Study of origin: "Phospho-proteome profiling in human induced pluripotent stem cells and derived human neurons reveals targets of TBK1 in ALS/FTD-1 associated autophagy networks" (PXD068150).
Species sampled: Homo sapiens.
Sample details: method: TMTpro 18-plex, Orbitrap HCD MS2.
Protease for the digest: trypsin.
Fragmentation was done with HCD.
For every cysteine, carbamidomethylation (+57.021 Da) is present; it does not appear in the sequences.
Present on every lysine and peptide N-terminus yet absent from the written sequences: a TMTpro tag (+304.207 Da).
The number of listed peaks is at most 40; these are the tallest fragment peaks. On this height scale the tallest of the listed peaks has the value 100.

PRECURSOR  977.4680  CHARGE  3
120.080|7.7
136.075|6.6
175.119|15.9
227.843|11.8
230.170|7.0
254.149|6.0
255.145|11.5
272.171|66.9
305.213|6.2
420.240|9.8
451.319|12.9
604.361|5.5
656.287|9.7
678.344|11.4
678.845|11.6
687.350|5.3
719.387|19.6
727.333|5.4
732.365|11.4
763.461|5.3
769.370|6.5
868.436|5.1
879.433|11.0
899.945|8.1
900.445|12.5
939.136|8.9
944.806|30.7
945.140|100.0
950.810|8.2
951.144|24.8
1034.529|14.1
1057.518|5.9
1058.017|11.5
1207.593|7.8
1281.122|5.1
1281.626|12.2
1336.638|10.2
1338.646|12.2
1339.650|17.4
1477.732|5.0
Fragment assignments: 175.119 y1 +R | 272.171 y2 +P | 732.365 y6 | 879.433 y7 +F | 727.333 y12^2 | 420.240 b1 +D | 604.361 b3 +AL | 719.387 b4 +D | 1034.529 b7 +LSD | 1477.732 b11 | 255.145 y2-17 | 678.344 y12-98^2 | 899.945 y16-98^2 | 1057.518 y19-98^2 | 1281.122 b21-98^2 | 944.806 parent-98^3 | 120.080 F immonium | 305.213 tag ion | 678.845 y12-98^2 M+1 | 900.445 y16-98^2 M+1 | 945.140 parent-98^3 M+1 | 1058.017 y19-98^2 M+1 | 1281.626 b21-98^2 M+1
Best hit: DALDLSDINSEPPRGS(+79.97)FPSFEPR
Conf.: 90%
Elemental formula: C119[13C]7H194N31[15N]2O45P | Calculated monoisotopic mass: 2929.3820 Da | Mass error: +0.1 ppm | Backbone bonds with an ion: 9 of 22 | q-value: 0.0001 | Organism: Homo sapiens | Observed mass: 2929.382 Da | Order not fixed by the main ion series: A2-L3, L5-D7, I8-E11, P12-S16, P18-E21